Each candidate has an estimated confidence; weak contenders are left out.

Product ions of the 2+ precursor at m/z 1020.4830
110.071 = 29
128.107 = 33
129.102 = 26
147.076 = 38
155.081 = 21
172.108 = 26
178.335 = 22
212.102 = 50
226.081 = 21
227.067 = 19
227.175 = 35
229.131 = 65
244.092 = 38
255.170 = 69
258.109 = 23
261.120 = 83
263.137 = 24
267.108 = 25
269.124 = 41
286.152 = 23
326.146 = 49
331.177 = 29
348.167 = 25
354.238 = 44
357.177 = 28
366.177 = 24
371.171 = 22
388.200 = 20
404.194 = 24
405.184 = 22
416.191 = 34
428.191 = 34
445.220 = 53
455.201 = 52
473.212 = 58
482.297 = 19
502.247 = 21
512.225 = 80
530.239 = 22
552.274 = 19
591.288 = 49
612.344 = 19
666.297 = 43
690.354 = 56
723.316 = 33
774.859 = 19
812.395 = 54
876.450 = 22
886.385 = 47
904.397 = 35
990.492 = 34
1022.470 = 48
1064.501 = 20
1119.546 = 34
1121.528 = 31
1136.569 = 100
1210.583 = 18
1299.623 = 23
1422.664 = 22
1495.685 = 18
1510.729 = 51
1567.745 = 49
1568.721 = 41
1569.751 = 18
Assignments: imm(H) = 110.071; y(1) = 147.076; int. GP = 155.081; b(3) = 212.102; y(2)-NH3 = 244.092; y(2) = 261.120; int. HE = 267.108; b(4) = 269.124; b(5) = 326.146; int. HEV-H2O = 348.167; int. HEV = 366.177; int. PGGFG = 416.191; a(6) = 445.220; b(6)-H2O = 455.201; b(6) = 473.212; b(7)-H2O = 512.225; b(7) = 530.239; int. PGGIHE = 591.288; b(9)-H2O = 666.297; b(10)-H2O = 723.316; y(7) = 812.395; b(11)-H2O = 886.385; b(11) = 904.397; y(11)-NH3 = 1119.546; y(11) = 1136.569; b(15)-H2O = 1210.583; y(12) = 1299.623; y(15) = 1510.729; y(16) = 1567.745
Suggested sequence: GGPGGFGPGGYPGGIHEVSVNQ (prob. 90%)
Mods: none
Chemical formula: C90H130N26O29
Precursor mass error: +0.9 ppm
Matched intensity: 55%
Backbone bonds with an ion: 10 of 21
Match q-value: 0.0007
Protein match: Keratin, type II cytoskeletal 2 epidermal (KRT2, P35908)
Residues: 136-157
Species: Homo sapiens
Neutral mass: 2038.951 Da
Order taken from the database: G1-P3, P8-G10, P12-I15, H16-V20

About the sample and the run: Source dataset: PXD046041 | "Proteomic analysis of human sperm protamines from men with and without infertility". The biological material was derived from Homo sapiens. The sample: material: sperm; extract: acid-extracted protamines, gel bands of protamine 1 and 2. Peptides were produced with chymotrypsin as the protease. Tandem mass spectra were obtained on Orbitrap Fusion Lumos.